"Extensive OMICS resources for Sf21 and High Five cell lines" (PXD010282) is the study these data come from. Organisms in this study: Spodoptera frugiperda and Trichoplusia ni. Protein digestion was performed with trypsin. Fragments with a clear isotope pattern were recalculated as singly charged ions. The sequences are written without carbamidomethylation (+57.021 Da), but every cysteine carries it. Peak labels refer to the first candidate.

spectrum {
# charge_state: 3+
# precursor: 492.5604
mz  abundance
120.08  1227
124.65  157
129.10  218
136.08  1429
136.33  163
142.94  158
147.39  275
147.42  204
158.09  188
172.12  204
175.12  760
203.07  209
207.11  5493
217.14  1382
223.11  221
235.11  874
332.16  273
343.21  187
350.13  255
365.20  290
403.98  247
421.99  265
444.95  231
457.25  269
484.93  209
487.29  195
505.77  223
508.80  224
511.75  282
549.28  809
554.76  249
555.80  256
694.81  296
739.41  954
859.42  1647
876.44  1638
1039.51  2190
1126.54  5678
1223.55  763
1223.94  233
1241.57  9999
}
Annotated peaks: 120.08 (Imm-F), 136.08 (Imm-Y), 158.09 (y1-17), 175.12 (y1), 203.07 (internal-N(deam)S), 207.11 (a2), 235.11 (b2), 350.13 (b3), 511.75 (y9-17^2), 549.28 (y4), 554.76 (y10-18^2), 694.81 (y12^2), 859.42 (y8-17), 876.44 (y8), 1039.51 (y9), 1126.54 (y10), 1223.55 (y11-18), 1241.57 (y11)
Candidate: SFN(deam)SYGGGRPYNR [firm, 99%]
Modifications: deamidation on N3; Molecular formula: C64H90N20O21; Error: +0.3 ppm; Intensity explained: 83%; Measured neutral mass: 1474.659 Da; Order taken from the database: G6-R9, P10-N12